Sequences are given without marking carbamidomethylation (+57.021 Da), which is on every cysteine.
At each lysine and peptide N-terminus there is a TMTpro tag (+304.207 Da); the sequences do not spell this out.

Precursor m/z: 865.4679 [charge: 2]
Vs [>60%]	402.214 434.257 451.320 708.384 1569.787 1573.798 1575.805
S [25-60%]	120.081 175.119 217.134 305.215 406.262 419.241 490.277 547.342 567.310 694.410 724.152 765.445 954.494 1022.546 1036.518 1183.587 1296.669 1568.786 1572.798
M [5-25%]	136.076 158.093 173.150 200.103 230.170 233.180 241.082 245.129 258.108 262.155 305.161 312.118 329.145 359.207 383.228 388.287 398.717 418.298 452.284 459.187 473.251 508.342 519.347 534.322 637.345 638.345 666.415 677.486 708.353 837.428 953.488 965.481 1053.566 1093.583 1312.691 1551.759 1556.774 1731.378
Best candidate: EIFAQEAFAPFR
Certainty: 99%
Mods: only the fixed ones; Molecular formula: C76[13C]7H121N17[15N]2O21; Precursor mass error: +3.0 ppm; Matched intensity: 54%; Bonds covered: 10 of 11; Neutral mass: 1728.921 Da; Residues the ladder does not order: P10-F11
Identified fragments: F immonium 120.08 | y1-NH3 158.09 | y1 175.12 | int AQ 200.10 | int PF-CO 217.13 | int PF 245.13 | int QE 258.11 | y2-NH3 305.16 | tag ion 305.22 | int AQE 329.15 | y3-NH3 402.21 | a1 406.26 | y3 419.24 | b1 434.26 | y4-NH3 473.25 | y4 490.28 | a2 519.35 | b2 547.34 | y5 637.35 | a3 666.42 | b3 694.41 | y6 708.38 | b4 765.45 | y7 837.43 | y8 965.48 | b6 1022.55 | y9 1036.52 | b7 1093.58 | y10 1183.59 | y11 1296.67

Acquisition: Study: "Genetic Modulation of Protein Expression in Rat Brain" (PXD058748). organism=Rattus norvegicus. Digestion protease: trypsin. The instrument was Orbitrap Fusion, and the fragmentation method was HCD.